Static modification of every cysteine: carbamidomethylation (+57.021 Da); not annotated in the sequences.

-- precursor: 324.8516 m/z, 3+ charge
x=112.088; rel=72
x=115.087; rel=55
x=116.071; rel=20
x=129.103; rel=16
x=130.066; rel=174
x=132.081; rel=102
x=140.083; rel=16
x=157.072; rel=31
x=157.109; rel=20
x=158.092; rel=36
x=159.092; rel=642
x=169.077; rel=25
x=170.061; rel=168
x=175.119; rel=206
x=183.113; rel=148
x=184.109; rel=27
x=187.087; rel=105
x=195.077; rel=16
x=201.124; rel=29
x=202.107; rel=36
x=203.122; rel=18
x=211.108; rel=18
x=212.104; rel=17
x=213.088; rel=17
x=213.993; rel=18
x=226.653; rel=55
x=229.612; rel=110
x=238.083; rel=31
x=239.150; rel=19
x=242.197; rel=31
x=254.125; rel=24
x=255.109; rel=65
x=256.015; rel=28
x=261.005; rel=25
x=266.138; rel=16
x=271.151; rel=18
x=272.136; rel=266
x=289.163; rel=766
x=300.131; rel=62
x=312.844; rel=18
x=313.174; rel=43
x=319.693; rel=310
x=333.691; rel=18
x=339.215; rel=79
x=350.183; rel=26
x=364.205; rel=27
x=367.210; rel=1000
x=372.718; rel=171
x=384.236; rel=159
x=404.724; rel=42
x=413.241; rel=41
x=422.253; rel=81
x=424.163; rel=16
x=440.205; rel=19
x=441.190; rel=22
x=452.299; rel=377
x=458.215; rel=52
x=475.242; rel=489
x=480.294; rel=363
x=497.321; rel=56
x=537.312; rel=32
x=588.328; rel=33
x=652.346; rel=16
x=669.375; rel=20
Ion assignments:
175.12  y1 +R
289.16  y2 +N
475.24  y3 +W
588.33  y4 +I
372.72  y5 2+ +R
422.25  y6 2+ +V
157.11  y1-H2O
158.09  y1-NH3
271.15  y2-H2O
272.14  y2-NH3
458.22  y3-NH3
229.61  y3-NH3 2+
364.21  y5-NH3 2+
211.11  b2-H2O
367.21  b3-H2O
184.11  b3-H2O 2+
480.29  b4-H2O
333.69  b5-H2O 2+
201.12  a2
112.09  R-NH3 immonium
159.09  W immonium
Rank 1: EVRIWNR
Confidence: 99%
Not ruled out: none
Chemical formula: C43H69N15O11 | Precursor error: +2.9 ppm | Matched intensity: 63% | Bonds covered: 6 of 6 | Observed mass: 971.533 Da | Order taken from the database: none

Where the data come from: The sample was taken from Homo sapiens. Cleaved with trypsin. Fragmentation | HCD.